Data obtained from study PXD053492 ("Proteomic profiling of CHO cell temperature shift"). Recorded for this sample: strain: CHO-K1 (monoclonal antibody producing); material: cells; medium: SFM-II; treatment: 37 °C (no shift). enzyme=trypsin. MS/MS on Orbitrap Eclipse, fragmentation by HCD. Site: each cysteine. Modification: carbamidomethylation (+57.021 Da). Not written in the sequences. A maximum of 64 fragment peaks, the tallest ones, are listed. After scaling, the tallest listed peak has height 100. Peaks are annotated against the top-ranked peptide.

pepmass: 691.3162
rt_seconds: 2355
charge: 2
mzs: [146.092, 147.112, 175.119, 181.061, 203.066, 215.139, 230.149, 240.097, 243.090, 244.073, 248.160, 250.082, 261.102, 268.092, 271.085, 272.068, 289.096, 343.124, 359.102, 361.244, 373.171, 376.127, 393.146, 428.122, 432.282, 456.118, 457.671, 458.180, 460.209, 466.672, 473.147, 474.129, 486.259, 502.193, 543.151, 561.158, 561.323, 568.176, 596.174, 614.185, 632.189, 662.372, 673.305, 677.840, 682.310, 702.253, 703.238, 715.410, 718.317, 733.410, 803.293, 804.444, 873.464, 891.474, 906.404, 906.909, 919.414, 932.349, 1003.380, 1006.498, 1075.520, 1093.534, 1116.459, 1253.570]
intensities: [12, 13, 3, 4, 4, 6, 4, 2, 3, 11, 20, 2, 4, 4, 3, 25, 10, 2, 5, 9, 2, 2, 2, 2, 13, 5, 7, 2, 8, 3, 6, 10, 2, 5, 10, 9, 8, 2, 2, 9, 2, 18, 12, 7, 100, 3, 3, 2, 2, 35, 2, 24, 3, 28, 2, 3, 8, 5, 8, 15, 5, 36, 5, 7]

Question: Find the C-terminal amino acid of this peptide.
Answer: Lysine, K.

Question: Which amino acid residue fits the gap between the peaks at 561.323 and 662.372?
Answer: The interval measures 101.049 and matches threonine (T), residue mass 101.048.

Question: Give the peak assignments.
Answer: y1 147.112; y2 248.160; y3 361.244; y4 432.282; y5 561.323; y6 662.372; y7 733.410; y8 804.444; y9 891.474; y10 1006.498; y11 1093.534; y12 1253.570; b2 289.096; b3 376.127; y2-H2O 230.149; y9-H2O 873.464; y11-H2O 1075.520; b2-H2O 271.085; b2-NH3 272.068; b3-NH3 359.102; b4-H2O 473.147; b4-NH3 474.129; b5-NH3 561.158; b7-H2O 702.253; b7-NH3 703.238; b8-H2O 803.293; b10-H2O 1003.380; b11-H2O 1116.459; a2 261.102; prec-H2O 2+ 682.310; internal SD 203.066; internal LT 215.139; internal AATE 373.171

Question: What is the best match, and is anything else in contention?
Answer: QCSDSAATEALTK, probability 99%